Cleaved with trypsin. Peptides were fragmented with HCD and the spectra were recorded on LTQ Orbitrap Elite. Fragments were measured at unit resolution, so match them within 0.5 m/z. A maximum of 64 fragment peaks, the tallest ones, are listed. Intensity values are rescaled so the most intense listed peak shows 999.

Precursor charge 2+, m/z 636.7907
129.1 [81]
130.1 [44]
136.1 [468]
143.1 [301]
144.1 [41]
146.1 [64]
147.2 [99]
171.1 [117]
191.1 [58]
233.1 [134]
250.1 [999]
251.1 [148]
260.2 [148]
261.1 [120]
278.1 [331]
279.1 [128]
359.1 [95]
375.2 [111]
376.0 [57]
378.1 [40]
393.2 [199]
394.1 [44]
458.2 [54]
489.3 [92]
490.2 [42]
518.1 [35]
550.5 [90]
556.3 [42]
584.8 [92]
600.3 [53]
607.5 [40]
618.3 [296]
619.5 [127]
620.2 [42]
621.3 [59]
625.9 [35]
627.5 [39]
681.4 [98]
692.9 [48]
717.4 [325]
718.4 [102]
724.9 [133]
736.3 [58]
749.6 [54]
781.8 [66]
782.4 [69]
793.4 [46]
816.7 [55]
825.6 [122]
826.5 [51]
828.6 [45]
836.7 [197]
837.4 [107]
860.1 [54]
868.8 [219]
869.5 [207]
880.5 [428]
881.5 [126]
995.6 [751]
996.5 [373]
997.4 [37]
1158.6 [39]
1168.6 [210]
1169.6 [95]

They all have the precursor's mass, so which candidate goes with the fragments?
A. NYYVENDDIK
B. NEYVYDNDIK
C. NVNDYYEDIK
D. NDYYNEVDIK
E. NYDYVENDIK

Choice E, NYDYVENDIK.

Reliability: almost certain
Assigned peaks:
250.1 → a2
995.6 → y8
136.1 → Imm-Y
880.5 → y7
996.5 → y8 M+1
278.1 → b2
717.4 → y6
618.3 → y5
393.2 → b3
260.2 → y2
619.5 → y5 M+1
881.5 → y7 M+1
375.2 → y3
718.4 → y6 M+1
147.2 → y1
489.3 → y4
129.1 → y1-H2O
600.3 → y5-H2O
394.1 → b3 M+1
556.3 → b4
1158.6 → y9